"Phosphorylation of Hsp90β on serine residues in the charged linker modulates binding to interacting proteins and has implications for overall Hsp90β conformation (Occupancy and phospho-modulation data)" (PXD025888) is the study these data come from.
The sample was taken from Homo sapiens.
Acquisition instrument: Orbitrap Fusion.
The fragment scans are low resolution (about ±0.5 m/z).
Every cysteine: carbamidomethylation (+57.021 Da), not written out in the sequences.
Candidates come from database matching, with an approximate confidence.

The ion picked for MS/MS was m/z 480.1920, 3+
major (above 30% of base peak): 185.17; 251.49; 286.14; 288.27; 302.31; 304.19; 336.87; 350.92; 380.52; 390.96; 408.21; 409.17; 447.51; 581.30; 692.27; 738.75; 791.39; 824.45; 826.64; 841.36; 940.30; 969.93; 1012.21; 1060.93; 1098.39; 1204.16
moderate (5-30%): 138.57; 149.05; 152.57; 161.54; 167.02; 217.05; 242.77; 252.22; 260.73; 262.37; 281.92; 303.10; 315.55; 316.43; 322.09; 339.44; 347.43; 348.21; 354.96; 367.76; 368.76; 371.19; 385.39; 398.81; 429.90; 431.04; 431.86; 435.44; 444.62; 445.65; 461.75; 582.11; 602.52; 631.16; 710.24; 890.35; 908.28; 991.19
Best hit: R[+10.0083]HES[+79.9663]EEGDSHR[+10.0083] (99%)
Calculated mass: 1437.5537 Da; Cleavages seen: 7 of 10; Protein's organism: Homo sapiens; Neutral mass: 1437.554 Da; Residues the ladder does not order: R1-H2, S4-E5, G7-D8
Ion assignments: 152.57 (b2²⁺) | 161.54 (y2²⁺) | 185.17 (y1) | 217.05 (b3²⁺) | 286.14 (b2-H2O) | 304.19 (b2) | 316.43 (b5-H3PO4²⁺) | 322.09 (y2) | 409.17 (y3) | 429.90 (b6²⁺) | 447.51 (prec-H3PO4³⁺) | 581.30 (y5) | 582.11 (y5 iso1) | 710.24 (y6)